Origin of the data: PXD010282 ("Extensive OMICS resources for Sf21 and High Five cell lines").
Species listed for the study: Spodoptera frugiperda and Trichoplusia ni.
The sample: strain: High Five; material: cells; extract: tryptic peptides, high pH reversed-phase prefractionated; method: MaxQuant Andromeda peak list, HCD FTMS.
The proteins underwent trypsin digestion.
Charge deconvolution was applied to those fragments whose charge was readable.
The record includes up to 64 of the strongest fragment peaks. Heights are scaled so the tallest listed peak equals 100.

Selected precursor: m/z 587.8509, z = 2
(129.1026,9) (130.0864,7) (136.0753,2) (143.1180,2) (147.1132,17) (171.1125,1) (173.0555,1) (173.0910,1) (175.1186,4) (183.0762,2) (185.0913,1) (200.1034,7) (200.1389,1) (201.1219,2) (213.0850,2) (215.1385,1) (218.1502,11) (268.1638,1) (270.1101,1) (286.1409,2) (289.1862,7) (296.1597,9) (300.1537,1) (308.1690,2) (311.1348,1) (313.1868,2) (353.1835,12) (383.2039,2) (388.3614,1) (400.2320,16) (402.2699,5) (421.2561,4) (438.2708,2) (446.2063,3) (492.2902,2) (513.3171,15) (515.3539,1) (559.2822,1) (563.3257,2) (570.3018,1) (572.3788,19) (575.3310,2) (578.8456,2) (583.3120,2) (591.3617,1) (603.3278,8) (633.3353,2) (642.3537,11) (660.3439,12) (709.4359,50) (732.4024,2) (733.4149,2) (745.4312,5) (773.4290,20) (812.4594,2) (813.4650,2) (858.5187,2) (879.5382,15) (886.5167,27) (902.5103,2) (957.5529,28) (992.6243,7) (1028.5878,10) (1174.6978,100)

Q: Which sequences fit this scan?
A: [Gln->pyro-Glu]-QALGIHGLLAAK - 99%

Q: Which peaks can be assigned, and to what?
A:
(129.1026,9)[y1-H2O+] (130.0864,7)[y1-NH3+] (136.0753,2)[n/a] (143.1180,2)[int(LG-CO)] (147.1132,17)[y1+] (171.1125,1)[int(LG)] (173.0555,1)[n/a] (173.0910,1)[n/a] (175.1186,4)[n/a] (183.0762,2)[b2+] (185.0913,1)[n/a] (200.1034,7)[n/a] (200.1389,1)[y2-H2O+] (201.1219,2)[y2-NH3+] (213.0850,2)[n/a] (215.1385,1)[n/a] (218.1502,11)[y2+] (268.1638,1)[a3+] (270.1101,1)[n/a] (286.1409,2)[n/a] (289.1862,7)[y3+] (296.1597,9)[b3+] (300.1537,1)[n/a] (308.1690,2)[int(GIH)] (311.1348,1)[n/a] (313.1868,2)[n/a] (353.1835,12)[b4+] (383.2039,2)[n/a] (388.3614,1)[n/a] (400.2320,16)[n/a] (402.2699,5)[y4+] (421.2561,4)[int(LGIH)] (438.2708,2)[n/a] (446.2063,3)[n/a] (492.2902,2)[n/a] (513.3171,15)[n/a] (515.3539,1)[y5+] (559.2822,1)[n/a] (563.3257,2)[n/a] (570.3018,1)[n/a] (572.3788,19)[y6+] (575.3310,2)[a6+] (578.8456,2)[p-H2O++] (583.3120,2)[n/a] (591.3617,1)[n/a] (603.3278,8)[b6+] (633.3353,2)[n/a] (642.3537,11)[n/a] (660.3439,12)[b7+] (709.4359,50)[y7+] (732.4024,2)[n/a] (733.4149,2)[n/a] (745.4312,5)[a8+] (773.4290,20)[b8+] (812.4594,2)[n/a] (813.4650,2)[n/a] (858.5187,2)[a9+] (879.5382,15)[y9+] (886.5167,27)[b9+] (902.5103,2)[n/a] (957.5529,28)[b10+] (992.6243,7)[y10+] (1028.5878,10)[b11+] (1174.6978,100)[p+]

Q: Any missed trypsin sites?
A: No site was missed.

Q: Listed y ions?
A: y1, y2, y3, y4, y5, y6, y7, y9 and y10.